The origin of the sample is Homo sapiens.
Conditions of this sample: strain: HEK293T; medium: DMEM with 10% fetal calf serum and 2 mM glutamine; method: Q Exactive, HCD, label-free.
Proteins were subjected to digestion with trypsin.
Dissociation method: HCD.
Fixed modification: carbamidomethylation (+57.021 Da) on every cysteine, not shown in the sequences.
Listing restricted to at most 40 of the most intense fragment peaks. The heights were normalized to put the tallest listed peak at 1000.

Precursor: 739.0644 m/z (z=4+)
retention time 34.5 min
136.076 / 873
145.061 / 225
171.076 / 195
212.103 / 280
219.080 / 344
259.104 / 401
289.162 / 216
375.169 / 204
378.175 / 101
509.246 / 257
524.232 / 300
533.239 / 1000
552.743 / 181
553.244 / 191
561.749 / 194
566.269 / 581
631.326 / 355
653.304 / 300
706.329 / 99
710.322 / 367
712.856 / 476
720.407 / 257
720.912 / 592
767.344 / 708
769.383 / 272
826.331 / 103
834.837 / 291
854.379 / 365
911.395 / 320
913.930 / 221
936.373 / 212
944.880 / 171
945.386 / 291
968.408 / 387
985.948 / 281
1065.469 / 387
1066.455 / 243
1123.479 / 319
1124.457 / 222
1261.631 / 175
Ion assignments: [(289.162, "y3+ +GGR"), (509.246, "y5+ +GY"), (566.269, "y6+ +G"), (653.304, "y7+ +S"), (710.322, "y8+ +G"), (767.344, "y9+ +G"), (854.379, "y10+ +S"), (911.395, "y11+ +G"), (968.408, "y12+ +G"), (1065.469, "y13+ +P"), (533.239, "y13++"), (561.749, "y14++ +G"), (145.061, "b2+ +SG"), (259.104, "b3+ +N"), (834.837, "b18++"), (944.880, "b20++ +YG"), (375.169, "y9-H2O++"), (524.232, "y13-H2O++"), (552.743, "y14-H2O++"), (553.244, "y14-NH3++"), (826.331, "b18-NH3++"), (936.373, "b20-NH3++"), (212.103, "internal-GGP"), (136.076, "immonium Y"), (945.386, "b20++ M+1")]
Leading candidate: SGNFGGSRN(+0.98)MGGPYGGGNYGPGGSGGSGGYGGR (leaning); or SGNFGGSRNMGGPYGGGN(+0.98)YGPGGSGGSGGYGGR (doubtful)
The peaks do not settle the modification site.
Precursor neutral mass: 2952.228 Da